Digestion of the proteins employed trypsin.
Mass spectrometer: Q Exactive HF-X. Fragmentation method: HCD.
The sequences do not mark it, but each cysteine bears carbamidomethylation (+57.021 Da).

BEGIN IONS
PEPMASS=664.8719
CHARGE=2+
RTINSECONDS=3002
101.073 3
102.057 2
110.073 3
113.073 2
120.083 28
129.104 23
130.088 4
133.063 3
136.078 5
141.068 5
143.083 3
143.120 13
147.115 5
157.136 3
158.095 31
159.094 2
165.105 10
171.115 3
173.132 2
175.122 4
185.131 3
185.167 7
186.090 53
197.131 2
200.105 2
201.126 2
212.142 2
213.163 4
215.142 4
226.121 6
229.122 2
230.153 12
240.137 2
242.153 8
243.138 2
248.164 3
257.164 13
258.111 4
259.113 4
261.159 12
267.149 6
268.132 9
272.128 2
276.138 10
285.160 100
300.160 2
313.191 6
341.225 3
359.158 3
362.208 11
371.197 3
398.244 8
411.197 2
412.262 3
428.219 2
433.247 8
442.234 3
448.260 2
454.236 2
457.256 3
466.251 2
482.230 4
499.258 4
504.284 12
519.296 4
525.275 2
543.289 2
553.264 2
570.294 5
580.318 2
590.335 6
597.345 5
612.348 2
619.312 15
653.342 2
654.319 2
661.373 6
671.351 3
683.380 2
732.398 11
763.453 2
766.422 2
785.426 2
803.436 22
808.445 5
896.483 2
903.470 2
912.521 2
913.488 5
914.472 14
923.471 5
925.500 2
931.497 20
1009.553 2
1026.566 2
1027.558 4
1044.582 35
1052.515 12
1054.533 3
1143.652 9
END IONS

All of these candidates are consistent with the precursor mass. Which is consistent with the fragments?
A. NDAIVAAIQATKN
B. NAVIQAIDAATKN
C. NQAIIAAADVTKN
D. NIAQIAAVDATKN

Candidate B, NAVIQAIDAATKN.

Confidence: near certain
Peak identities: 133.063 [y1]; 261.159 [y2]; 362.208 [y3]; 433.247 [y4]; 504.284 [y5]; 619.312 [y6]; 732.398 [y7]; 803.436 [y8]; 931.497 [y9]; 466.251 [y9 2+]; 1044.582 [y10]; 1143.652 [y11]; 186.090 [b2]; 285.160 [b3]; 398.244 [b4]; 597.345 [b6]; 785.426 [y8-H2O]; 913.488 [y9-H2O]; 914.472 [y9-NH3]; 1026.566 [y10-H2O]; 1027.558 [y10-NH3]; 267.149 [b3-H2O]; 268.132 [b3-NH3]; 580.318 [b6-NH3]; 590.335 [b12-NH3 2+]; 158.095 [a2]; 257.164 [a3]; 143.083 [int. AA]; 143.120 [int. AV-CO]; 157.136 [int. AI-CO]; 171.115 [int. AV]; 185.131 [int. AI]; 185.167 [int. VI-CO]; 200.105 [int. QA]; 201.126 [int. ID-CO]; 212.142 [int. TK-H2O]; 213.163 [int. VI]; 229.122 [int. ID]; 230.153 [int. TK]; 242.153 [int. IQ]; 258.111 [int. DAA]; 300.160 [int. AID]; 313.191 [int. IQA]; 341.225 [int. VIQ]; 359.158 [int. DAAT]; 371.197 [int. AIDA]; 412.262 [int. AVIQ]; 428.219 [int. QAID]; 101.073 [imm(Q)]
Further peaks fit a co-eluting peptide: FQEDFAAAATTR, charge 2, m/z 664.32; its peaks: 175.122 [y1]; 276.138 [b2]; 448.260 [y4]; 519.296 [y5]; 661.373 [y7]; 808.445 [y8]; 923.471 [y9]; 1052.515 [y10]